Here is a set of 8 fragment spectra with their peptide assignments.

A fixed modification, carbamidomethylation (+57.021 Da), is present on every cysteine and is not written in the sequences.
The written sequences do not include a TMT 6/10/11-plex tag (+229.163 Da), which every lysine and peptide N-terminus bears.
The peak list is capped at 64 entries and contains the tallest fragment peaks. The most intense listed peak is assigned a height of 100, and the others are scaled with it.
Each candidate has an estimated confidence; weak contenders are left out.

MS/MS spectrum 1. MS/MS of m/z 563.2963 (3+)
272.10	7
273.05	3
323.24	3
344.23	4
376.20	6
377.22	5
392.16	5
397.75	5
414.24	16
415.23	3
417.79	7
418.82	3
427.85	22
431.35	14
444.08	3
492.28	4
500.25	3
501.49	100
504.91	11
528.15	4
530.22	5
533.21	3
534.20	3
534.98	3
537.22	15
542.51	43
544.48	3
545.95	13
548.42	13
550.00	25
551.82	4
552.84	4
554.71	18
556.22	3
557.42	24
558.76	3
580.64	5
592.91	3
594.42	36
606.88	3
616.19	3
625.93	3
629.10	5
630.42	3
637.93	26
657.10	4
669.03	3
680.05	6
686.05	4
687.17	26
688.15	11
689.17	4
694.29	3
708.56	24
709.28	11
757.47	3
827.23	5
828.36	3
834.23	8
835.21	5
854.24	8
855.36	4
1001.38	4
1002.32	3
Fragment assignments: y4 (414.24), y6 (687.17), y7 (834.23), y7²⁺ (417.79), y10²⁺ (530.22), b3 (500.25), b4 (629.10), b7 (854.24), b7²⁺ (427.85), b8 (1001.38), b9²⁺ (594.42), b10²⁺ (637.93), y9²⁺ or b8²⁺ (501.49), precursor-H2O³⁺ (557.42), y4 13C (415.23), y6 13C (688.15), y7 13C (835.21), b7 13C (855.36)
Top hit: QAAEGPAFWSPAAR (confidence 0.99)
Explained intensity: 50%; Bonds covered: 6 of 13; Protein: Protein TMED8 (Tmed8, Q3UHI4); Protein's organism: Mus musculus

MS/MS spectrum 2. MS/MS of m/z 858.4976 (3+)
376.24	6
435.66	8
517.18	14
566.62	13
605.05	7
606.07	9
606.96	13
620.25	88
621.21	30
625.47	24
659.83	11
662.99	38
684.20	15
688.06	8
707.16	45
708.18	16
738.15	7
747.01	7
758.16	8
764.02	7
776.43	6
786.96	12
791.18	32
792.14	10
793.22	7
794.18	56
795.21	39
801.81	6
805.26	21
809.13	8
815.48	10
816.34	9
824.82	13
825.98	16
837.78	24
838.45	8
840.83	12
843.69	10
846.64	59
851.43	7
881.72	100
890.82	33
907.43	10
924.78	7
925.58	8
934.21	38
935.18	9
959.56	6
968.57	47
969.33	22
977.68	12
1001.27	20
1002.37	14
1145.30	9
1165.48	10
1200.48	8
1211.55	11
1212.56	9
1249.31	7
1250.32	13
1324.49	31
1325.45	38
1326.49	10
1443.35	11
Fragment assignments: y1 (376.24), y3 (620.25), y4 (707.16), y5 (794.18), y6 (907.43), y10 (1249.31), y10²⁺ (625.47), y13²⁺ (786.96), y14²⁺ (843.69), b3 (605.05), b4 (791.18), b6 (1001.27), b8 (1211.55), b9 (1324.49), b9²⁺ (662.99), b11²⁺ (747.01), b14²⁺ (890.82), b15²⁺ (934.21), b16²⁺ (977.68), b13-H2O²⁺ (824.82), b15-H2O²⁺ (924.78), b16-H2O²⁺ (968.57), y3 13C (621.21), y4 13C (708.18), b4 13C (792.14), b6 13C (1002.37), b8 13C (1212.56)
Top hit: DFLWPLPIIPASSISSPFK (confidence 0.99)
Explained intensity: 52%; Bonds covered: 12 of 18; Protein: Guanine nucleotide exchange factor subunit RIC1 (Ric1, Q69ZJ7); Protein's organism: Mus musculus

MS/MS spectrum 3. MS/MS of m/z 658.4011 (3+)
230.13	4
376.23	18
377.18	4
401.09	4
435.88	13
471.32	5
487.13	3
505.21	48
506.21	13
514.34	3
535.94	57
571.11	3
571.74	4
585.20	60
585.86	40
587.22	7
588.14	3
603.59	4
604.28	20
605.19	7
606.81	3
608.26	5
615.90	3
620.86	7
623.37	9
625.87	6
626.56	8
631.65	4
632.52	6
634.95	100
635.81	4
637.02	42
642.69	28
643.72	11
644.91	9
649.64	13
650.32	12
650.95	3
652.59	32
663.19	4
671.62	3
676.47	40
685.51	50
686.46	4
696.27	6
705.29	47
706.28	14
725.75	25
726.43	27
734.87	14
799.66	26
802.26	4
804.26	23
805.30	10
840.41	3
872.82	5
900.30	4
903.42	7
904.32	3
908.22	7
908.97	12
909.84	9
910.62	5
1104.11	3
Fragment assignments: y1 (376.23), y2 (505.21), y3 (604.28), y4 (705.29), y5 (804.26), y6 (903.42), b4²⁺ (435.88), b5²⁺ (471.32), b6²⁺ (535.94), b7²⁺ (585.20), b8²⁺ (634.95), b9²⁺ (685.51), b10²⁺ (734.87), b11²⁺ (799.66), y2-H2O (487.13), b9-H2O²⁺ (676.47), b10-H2O²⁺ (725.75), precursor-H2O³⁺ (652.59), y1 13C (377.18), y2 13C (506.21), y3 13C (605.19), y4 13C (706.28), y5 13C (805.30), y6 13C (904.32)
Top hit: KPGEAEVVTVEK (confidence 0.99)
Explained intensity: 65%; Bonds covered: 8 of 11; Protein: Calmegin (Clgn, P52194); Protein's organism: Mus musculus

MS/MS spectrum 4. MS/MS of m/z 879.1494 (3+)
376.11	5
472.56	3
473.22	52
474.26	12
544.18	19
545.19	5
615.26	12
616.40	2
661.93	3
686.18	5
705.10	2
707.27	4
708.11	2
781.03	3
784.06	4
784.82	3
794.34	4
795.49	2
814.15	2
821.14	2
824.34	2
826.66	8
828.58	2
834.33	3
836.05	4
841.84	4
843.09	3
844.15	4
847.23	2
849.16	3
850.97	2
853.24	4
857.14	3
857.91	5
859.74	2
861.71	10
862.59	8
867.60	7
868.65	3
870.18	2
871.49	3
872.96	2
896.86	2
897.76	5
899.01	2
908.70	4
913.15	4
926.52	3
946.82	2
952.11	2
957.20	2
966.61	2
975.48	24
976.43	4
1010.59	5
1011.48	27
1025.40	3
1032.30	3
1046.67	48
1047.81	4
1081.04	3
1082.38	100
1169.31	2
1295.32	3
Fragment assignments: y1 (376.11), y2 (473.22), y3 (544.18), y4 (615.26), y13²⁺ (661.93), b6 (794.34), b16²⁺ (861.71), b19²⁺ (975.48), b20²⁺ (1011.48), b21²⁺ (1046.67), b22²⁺ (1082.38), y7-H2O (824.34), y2 13C (474.26), y3 13C (545.19), y4 13C (616.40), b6 13C (795.49)
Top hit: APDPAITESDSPGVGVAGVAAAPK (confidence 0.90)
Explained intensity: 67%; Bonds covered: 8 of 23; Protein: Tyrosine-protein kinase ABL2 (Abl2, Q4JIM5); Protein's organism: Mus musculus

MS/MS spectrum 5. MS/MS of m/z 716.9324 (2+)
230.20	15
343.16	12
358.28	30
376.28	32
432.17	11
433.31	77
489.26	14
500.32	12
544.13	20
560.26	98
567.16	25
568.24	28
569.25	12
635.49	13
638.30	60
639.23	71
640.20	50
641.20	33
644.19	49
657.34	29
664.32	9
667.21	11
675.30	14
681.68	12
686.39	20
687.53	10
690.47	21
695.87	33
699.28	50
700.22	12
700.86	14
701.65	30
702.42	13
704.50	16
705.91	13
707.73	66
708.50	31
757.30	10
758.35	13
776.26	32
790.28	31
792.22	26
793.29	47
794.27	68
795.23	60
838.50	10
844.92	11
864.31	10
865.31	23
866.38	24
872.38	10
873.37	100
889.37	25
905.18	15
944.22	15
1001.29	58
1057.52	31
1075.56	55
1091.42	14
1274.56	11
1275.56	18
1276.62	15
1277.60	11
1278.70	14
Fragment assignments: y1 (376.28), y2 (489.26), y3 (560.26), y4 (675.30), y5 (776.26), y6 (889.37), y7 (1075.56), b2 (544.13), b3 (657.34), b4 (758.35), b5 (873.37), b7 (1057.52), b3-H2O (639.23), b1 or y1-H2O (358.28), precursor-H2O²⁺ (707.73)
Top hit: QWLTDALK (confidence 0.99)
Explained intensity: 34%; Bonds covered: 7 of 7

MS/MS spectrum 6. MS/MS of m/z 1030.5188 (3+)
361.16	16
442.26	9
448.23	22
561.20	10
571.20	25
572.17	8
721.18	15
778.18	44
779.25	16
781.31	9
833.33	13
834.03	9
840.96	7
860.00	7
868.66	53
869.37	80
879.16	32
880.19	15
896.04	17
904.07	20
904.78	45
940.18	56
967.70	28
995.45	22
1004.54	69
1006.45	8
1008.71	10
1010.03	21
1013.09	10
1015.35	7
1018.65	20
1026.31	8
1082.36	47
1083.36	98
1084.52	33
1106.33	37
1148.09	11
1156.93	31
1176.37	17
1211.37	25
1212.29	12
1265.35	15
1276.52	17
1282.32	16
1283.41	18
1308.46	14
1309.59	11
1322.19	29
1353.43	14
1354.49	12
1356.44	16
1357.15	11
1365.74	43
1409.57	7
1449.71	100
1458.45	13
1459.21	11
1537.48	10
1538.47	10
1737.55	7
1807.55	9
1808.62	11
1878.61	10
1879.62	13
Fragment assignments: y4 (448.23), y5 (561.20), y6 (721.18), y7 (778.18), y8 (879.16), y9 (1026.31), y10 (1083.36), y12 (1282.32), y13 (1353.43), y16²⁺ (840.96), y19²⁺ (1004.54), b2 (442.26), b3 (571.20), b5 (781.31), b8 (1082.36), b10 (1308.46), b11 (1409.57), b12 (1537.48), b13²⁺ (833.33), b14²⁺ (869.37), b15 (1807.55), b15²⁺ (904.78), b16 (1878.61), b16²⁺ (940.18), b19²⁺ (1106.33), b20²⁺ (1156.93), b26²⁺ (1458.45), b14-H2O²⁺ (860.00), y3 or y6²⁺ (361.16), y11 or y23²⁺ (1211.37), y12-NH3 or b22²⁺ (1265.35), b3 13C (572.17), y7 13C (779.25), y8 13C (880.19), y10 13C (1084.52), b10 13C (1309.59), y13 13C (1354.49), b12 13C (1538.47), b15 13C (1808.62), b16 13C (1879.62)
Top hit: VLEPLDADPETQQAAAQGFTGCLSSVR (confidence 0.99)
Explained intensity: 64%; Bonds covered: 19 of 26; Protein: Contactin associated protein-like 3 (Cntnap3, E9PY62); Protein's organism: Mus musculus

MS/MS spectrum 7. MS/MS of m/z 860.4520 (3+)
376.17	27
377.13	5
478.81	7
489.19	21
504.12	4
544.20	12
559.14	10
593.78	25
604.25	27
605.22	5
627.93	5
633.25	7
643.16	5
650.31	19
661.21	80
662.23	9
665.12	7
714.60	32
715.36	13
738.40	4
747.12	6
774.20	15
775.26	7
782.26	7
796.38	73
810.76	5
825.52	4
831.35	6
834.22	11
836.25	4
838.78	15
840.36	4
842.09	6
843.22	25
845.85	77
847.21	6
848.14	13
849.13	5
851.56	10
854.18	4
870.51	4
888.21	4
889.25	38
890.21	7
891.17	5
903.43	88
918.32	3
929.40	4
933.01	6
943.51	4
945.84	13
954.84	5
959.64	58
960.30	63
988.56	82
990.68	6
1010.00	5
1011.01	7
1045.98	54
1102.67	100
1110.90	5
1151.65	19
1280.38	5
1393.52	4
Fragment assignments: y1 (376.17), y2 (489.19), y3 (604.25), y4 (661.21), y5 (774.20), y6 (889.25), y8 (1151.65), y9 (1280.38), y10 (1393.52), y11²⁺ (747.12), y15²⁺ (1011.01), y17²⁺ (1110.90), b3 (559.14), b6²⁺ (478.81), b7²⁺ (544.20), b8²⁺ (593.78), b9²⁺ (650.31), b10²⁺ (714.60), b11²⁺ (796.38), b12²⁺ (845.85), b13²⁺ (903.43), b14²⁺ (960.30), b16²⁺ (1045.98), b17²⁺ (1102.67), y4-H2O (643.16), y7 or b15²⁺ (988.56), y1 13C (377.13), y3 13C (605.22), y4 13C (662.23), y6 13C (890.21)
Top hit: EAEPHYMVLEYVDLGDLK (confidence 0.99)
Explained intensity: 76%; Bonds covered: 14 of 17; Protein: Inactive tyrosine-protein kinase 7 (Ptk7, Q8BKG3); Protein's organism: Mus musculus

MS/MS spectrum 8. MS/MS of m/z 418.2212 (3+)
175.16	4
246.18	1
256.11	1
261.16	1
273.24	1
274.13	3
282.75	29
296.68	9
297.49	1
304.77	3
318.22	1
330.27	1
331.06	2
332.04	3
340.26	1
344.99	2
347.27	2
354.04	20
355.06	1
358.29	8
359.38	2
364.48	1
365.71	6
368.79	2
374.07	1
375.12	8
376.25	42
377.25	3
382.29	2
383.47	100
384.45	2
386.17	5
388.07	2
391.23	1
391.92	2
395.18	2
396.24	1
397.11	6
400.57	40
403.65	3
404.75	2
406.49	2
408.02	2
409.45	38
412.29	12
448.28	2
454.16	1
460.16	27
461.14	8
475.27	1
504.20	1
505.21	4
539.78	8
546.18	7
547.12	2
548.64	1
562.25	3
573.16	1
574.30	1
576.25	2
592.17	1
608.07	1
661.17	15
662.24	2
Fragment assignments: y1 (175.16), y4 (546.18), y5 (661.17), y5²⁺ (331.06), y7²⁺ (448.28), b1 (358.29), b3²⁺ (296.68), b4²⁺ (354.04), b7²⁺ (539.78), precursor-H2O³⁺ (412.29), b1 13C (359.38), y4 13C (547.12), y5 13C (662.24)
Top hit: QPHDELER (confidence 0.85)
Explained intensity: 20%; Bonds covered: 4 of 7; Protein: Endosomal/lysosomal proton channel TMEM175 (Tmem175, Q9CXY1); Protein's organism: Mus musculus

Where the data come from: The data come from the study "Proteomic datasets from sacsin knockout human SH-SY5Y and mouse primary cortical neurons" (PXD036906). The material is from Mus musculus. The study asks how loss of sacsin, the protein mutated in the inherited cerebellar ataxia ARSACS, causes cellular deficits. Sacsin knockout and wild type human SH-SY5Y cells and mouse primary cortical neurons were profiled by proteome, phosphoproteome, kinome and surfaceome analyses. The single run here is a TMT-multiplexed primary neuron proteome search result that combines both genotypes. Lysates acetone precipitated, reduced, alkylated, trypsin digested, TMT labelled and mixed, high pH reversed-phase fractionated into 24 concatenated fractions; nanoLC C18 on Orbitrap Fusion Lumos in SPS-MS3 mode. Protease: trypsin. The method of fragmentation was CID. Expect fragment mass errors of up to 0.5 m/z.